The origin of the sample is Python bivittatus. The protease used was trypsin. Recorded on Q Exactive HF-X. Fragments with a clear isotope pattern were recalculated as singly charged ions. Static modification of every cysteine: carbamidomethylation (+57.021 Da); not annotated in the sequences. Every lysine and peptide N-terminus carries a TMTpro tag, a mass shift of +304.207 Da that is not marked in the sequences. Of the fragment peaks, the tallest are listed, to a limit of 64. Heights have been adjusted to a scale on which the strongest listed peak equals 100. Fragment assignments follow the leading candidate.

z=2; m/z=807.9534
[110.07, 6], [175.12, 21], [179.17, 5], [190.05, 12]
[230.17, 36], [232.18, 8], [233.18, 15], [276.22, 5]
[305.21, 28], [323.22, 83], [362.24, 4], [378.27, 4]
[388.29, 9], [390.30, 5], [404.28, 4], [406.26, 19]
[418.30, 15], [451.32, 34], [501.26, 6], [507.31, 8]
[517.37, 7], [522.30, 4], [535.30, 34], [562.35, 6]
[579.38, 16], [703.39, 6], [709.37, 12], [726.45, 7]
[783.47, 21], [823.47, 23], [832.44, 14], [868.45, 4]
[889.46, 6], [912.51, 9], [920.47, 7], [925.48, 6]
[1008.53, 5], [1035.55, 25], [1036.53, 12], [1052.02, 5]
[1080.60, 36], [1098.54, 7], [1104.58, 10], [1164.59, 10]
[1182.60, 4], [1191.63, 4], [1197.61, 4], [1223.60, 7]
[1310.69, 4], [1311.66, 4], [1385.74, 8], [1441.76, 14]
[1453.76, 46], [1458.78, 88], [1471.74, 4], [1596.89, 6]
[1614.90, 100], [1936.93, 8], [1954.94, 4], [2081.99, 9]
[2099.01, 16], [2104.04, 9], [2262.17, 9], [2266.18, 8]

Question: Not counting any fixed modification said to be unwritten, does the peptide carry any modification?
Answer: None to report.

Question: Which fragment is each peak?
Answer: 451.32 y1; 579.38 y2; 726.45 y3; 783.47 y4; 912.51 y5; 1080.60 y7; 406.26 b1; 535.30 b2; 703.39 b4; 832.44 b5; 889.46 b6; 1036.53 b7; 1164.59 b8; 562.35 y2-17; 1191.63 y8-18; 378.27 a1; 507.31 a2; 1008.53 a7; 1614.90 parent; 305.21 tag ion

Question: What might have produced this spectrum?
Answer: TEPAEGFQK - 0.99

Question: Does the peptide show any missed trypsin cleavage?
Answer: Missed cleavages: none.

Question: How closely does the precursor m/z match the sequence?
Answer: theoretical_mz=807.9528; error=+0.8 ppm.

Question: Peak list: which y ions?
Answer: y1, y2, y3, y4, y5 and y7.

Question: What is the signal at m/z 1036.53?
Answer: The ion at m/z 1036.53 is b7, corresponding to the first 7 residues (TEPAEGF), charge 1+.